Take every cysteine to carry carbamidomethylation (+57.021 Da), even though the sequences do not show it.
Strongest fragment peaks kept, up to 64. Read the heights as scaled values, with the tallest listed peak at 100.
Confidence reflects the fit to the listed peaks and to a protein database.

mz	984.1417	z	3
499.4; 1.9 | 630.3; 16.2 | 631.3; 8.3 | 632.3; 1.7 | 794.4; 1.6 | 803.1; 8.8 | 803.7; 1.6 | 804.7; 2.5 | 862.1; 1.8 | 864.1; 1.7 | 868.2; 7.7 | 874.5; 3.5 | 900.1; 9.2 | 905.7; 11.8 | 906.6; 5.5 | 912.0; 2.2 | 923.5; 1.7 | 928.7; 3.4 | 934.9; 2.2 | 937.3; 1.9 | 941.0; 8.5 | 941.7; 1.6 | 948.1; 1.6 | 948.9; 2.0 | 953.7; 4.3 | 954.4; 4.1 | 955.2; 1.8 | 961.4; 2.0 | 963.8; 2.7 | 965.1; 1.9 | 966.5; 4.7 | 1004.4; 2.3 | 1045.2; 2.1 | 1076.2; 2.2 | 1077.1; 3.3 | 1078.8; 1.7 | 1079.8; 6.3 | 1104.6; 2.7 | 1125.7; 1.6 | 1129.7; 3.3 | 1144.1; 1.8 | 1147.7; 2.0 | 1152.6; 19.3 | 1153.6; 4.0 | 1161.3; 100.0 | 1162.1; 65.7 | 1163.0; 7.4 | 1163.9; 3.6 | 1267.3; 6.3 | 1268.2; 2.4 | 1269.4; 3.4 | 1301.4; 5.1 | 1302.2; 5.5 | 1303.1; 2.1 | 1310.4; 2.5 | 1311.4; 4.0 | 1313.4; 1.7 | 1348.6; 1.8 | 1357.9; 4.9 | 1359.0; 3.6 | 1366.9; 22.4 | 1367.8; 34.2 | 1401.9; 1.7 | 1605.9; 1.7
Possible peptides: {"TLLSPNPAPADSHTSDPGM[+15.9949]TGSGIPNSISI": "probable"}
Elemental formula: C124H200N34O47S
Share of listed intensity explained: 37%
Source protein: Lipoxygenase (KP509_38G012900, A0A8T2Q1X5)
Protein's organism: Ceratopteris richardii
Measured neutral mass: 2949.403 Da
Cleavage: one end was not made by the enzyme
Residues the ladder does not order: T1-D16, P17-M19, T20-S22, P25-S27, S29-I30
Annotation:
630.3 → y6
631.3 → y6 M+1
803.1 → b16++
874.5 → b9-NH3
953.7 → b19++
1076.2 → b22++
1104.6 → b23++
1147.7 → b12-NH3
1161.3 → b24++
1310.4 → b27++
1366.9 → b28++

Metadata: Organism: Ceratopteris richardii. Sample conditions: run type: fraction series; material: frond extract; extract: native extract, size exclusion chromatography. Digestion enzyme: trypsin. Instrument | Orbitrap Fusion. Fragment m/z values are accurate only to about 0.5.